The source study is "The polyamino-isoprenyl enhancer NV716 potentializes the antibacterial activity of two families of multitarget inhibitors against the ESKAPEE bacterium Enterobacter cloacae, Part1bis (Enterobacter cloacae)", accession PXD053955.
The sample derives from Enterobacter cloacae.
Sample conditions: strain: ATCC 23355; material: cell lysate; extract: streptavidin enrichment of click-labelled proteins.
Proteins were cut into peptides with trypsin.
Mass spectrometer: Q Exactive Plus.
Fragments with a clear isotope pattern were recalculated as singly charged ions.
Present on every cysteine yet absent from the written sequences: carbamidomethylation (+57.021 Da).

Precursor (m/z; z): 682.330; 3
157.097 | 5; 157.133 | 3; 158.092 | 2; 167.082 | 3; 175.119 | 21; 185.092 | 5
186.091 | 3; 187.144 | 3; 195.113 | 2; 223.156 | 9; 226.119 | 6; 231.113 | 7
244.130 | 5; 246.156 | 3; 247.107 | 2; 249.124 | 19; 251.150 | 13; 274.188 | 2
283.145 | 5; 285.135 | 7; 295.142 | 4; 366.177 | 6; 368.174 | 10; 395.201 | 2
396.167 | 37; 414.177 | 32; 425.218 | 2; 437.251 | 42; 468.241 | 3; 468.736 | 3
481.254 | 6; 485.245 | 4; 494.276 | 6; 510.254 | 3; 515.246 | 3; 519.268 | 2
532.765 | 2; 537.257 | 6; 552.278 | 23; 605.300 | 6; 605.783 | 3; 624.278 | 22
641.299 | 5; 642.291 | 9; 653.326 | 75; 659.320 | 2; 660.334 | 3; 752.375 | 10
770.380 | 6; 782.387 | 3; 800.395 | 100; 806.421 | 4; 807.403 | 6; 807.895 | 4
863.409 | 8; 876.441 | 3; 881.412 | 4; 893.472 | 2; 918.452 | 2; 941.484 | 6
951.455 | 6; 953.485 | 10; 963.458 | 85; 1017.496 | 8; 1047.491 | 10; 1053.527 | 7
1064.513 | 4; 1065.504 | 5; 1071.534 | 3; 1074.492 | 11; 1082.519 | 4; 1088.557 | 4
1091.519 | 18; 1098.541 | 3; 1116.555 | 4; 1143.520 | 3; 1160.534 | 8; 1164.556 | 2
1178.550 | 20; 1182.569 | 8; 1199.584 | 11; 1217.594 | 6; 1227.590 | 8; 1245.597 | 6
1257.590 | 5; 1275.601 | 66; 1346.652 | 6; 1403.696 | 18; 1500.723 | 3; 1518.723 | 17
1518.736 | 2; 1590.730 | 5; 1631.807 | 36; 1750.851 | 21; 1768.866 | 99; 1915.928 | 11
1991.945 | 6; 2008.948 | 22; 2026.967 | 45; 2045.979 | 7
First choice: EFHLDKPSQYFTDYVR, 99%
Modifications: none; Elemental formula: C95H133N23O28; Intensity explained: 77%; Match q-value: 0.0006; Observed mass: 2043.968 Da
Peaks accounted for: internal PS-CO = 157.097; y1-NH3 = 158.092; internal PS-H2O = 167.082; y1 = 175.119; internal PS = 185.092; internal HL-CO = 223.156; internal DK = 244.130; a2 = 249.124; internal HL = 251.150; y2 = 274.188; internal FH = 285.135; internal HLD = 366.177; b3-H2O = 396.167; b3 = 414.177; b7-H2O(2+) = 425.218; y3 = 437.251; b8-H2O(2+) = 468.736; internal HLDK = 494.276; b9-H2O(2+) = 532.765; y8-H2O(2+) = 537.257; y4 = 552.278; b5-H2O = 624.278; b5 = 642.291; y5 = 653.326; b6-H2O = 752.375; b6 = 770.380; y6-H2O = 782.387; y6 = 800.395; y13-H2O(2+) = 807.403; y13-NH3(2+) = 807.895; y7 = 963.458; b9-H2O = 1064.513; b9-NH3 = 1065.504; y8-NH3 = 1074.492; b9 = 1082.519; y8 = 1091.519; y9-H2O = 1160.534; y9 = 1178.550; a10 = 1217.594; b10-H2O = 1227.590; b10 = 1245.597; y10-H2O = 1257.590; y10 = 1275.601; y11 = 1403.696; y12-H2O = 1500.723; y12 = 1518.723; b13-H2O = 1590.730; y13 = 1631.807; y14-H2O = 1750.851; y14 = 1768.866; y15 = 1915.928